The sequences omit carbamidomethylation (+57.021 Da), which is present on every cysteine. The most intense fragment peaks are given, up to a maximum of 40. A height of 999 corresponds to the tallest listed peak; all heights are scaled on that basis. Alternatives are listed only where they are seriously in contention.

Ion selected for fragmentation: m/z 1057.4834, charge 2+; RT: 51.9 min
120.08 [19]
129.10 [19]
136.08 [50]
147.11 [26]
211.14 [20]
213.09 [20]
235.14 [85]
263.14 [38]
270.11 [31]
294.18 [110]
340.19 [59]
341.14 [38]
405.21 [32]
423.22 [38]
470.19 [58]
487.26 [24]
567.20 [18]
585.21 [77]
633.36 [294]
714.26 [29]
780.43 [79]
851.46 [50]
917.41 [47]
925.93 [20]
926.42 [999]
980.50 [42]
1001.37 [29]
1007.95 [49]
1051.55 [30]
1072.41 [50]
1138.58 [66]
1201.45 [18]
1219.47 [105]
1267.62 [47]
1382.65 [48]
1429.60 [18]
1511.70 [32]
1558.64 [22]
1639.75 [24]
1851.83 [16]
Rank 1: VYPN[Deamidated]GAEDESAEAFPLEFK [very high, 99%]
PTMs: deamidation on N4
Elemental formula: C96H136N20O34
Calculated mass: 2112.9528 Da
Error: -0.3 ppm
Matched intensity: 89%
Peak annotations: y17^2 926.42, y5 633.36, y2 294.18, a2 235.14, y6 780.43, int(PN[Deamidated]GAED) 585.21, y10 1138.58, int(PLE) 340.19, int(PN[Deamidated]GAE) 470.19, y7 851.46, Y immonium 136.08, y18^2 1007.95, y12 1382.65, y11 1267.62, y17-H2O^2 917.41, y8 980.50, y3 423.22, b2 263.14, int(PN[Deamidated]GA) 341.14, y13 1511.70, y3-H2O 405.21, int(PN[Deamidated]G) 270.11, y9 1051.55, y1 147.11, int(FPLE) 487.26, y15 1639.75, int(PN[Deamidated]) 213.09, int(PL) 211.14, y1-H2O 129.10, F immonium 120.08, y17 1851.83

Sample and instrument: The sample was prepared from Homo sapiens. Proteolysis: trypsin. Fragmentation: HCD.